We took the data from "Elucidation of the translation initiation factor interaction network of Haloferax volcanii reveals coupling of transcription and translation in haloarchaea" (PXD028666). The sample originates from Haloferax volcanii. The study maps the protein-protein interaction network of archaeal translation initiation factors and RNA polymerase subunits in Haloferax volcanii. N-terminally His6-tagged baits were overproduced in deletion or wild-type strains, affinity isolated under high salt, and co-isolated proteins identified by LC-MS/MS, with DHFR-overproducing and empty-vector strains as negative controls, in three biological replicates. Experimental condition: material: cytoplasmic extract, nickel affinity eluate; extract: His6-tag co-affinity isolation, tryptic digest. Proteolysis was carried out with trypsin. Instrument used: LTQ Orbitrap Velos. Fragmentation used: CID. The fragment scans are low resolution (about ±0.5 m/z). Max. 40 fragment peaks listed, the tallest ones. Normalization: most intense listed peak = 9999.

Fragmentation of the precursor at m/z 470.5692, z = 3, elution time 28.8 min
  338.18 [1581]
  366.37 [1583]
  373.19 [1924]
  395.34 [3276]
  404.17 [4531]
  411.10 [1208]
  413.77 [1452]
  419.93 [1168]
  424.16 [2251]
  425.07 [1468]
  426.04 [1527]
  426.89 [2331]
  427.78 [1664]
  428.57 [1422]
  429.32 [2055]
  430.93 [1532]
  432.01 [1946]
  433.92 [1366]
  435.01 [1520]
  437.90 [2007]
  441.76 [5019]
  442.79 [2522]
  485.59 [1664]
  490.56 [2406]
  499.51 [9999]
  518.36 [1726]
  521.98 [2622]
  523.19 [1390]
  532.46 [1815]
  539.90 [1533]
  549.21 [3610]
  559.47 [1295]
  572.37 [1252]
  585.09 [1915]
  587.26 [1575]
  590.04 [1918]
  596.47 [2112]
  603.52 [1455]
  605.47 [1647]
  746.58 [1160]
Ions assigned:
395.34: y3 +GYR
532.46: y4 +H
603.52: y5 +A
441.76: y8++ +HAA
499.51: y9++ +D
549.21: y10++ +V
605.47: y11++ +L
404.17: b8++ or y11+++
Candidates:
1) EALVDHAAAHGYR: 99%
Molecular formula: C61H92N20O19; Calculated mass: 1408.6848 Da; Precursor mass error: +0.7 ppm; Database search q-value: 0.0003; Source protein: Glutamate--cysteine ligase (gshA, D4GZN2); Protein's organism: Haloferax volcanii; Order taken from the database: E1-A2, H6-A8, G11-R13